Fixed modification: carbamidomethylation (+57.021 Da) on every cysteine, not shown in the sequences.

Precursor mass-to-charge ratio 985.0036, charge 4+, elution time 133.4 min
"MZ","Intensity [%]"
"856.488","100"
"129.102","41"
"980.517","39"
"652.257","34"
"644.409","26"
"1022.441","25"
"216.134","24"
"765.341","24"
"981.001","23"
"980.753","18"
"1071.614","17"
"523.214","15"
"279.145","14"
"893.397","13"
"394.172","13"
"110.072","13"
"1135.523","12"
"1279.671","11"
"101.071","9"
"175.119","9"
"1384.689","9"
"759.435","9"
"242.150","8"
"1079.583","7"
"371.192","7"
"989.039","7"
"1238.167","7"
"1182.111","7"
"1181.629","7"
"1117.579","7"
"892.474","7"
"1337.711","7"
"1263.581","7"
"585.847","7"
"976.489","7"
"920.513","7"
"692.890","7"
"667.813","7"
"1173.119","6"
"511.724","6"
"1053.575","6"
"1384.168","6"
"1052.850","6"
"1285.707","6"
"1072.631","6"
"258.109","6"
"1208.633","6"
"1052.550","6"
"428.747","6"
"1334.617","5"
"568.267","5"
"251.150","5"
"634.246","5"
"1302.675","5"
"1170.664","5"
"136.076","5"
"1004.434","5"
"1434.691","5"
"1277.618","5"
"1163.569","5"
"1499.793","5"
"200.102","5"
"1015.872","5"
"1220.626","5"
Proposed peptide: [+27.9949]-LHDEEIQELQAQIQEQHVQIDVDVSKPDLTAALR (85%) or another sequence or form (15%)
Molecular formula: C169H274N48O60 | Calculated monoisotopic mass: 3935.9865 Da | Error: -0.3 ppm | Explained intensity: 74% | Species: Mus musculus | Observed mass: 3935.985 Da | Order taken from the database: L1-H2, E15-Q16, V18-I20, S25-K26, L29-L33
Fragment assignments: 101.071 is imm Q, 110.072 is imm H, 175.119 is y1, 200.102 is internal QA, 216.134 is internal SK, 242.150 is internal IQ, 251.150 is a2, 258.109 is internal QE, 279.145 is b2, 371.192 is internal EIQ, 394.172 is b3, 428.747 is y8++, 511.724 is b8++, 523.214 is b4, 568.267 is b9++, 585.847 is y11++, 634.246 is b5-H2O, 644.409 is y6, 652.257 is b5, 667.813 is b11++, 692.890 is y13++, 759.435 is y7, 765.341 is b6, 856.488 is y8, 893.397 is b7, 920.513 is y17++, 980.753 is p-NH3++++, 981.001 is p-NH3++++ isotope, 989.039 is y18++, 1004.434 is b8-H2O, 1022.441 is b8, 1071.614 is y10, 1117.579 is y20++, 1135.523 is b9, 1173.119 is y21-NH3++, 1181.629 is y21++, 1238.167 is y22++, 1263.581 is b10, 1285.707 is y12, 1334.617 is b11, 1337.711 is y24++, 1384.168 is b23++, 1499.793 is y14

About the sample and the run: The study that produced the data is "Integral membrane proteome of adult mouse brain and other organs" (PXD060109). The sample originates from Mus musculus. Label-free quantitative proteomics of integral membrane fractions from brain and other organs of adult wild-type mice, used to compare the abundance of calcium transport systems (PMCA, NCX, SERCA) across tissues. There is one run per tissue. Recorded for this sample: genotype: wild type; material: spleen; extract: integral membrane fraction (carbonate-extracted); time: adult. Digest: trypsin.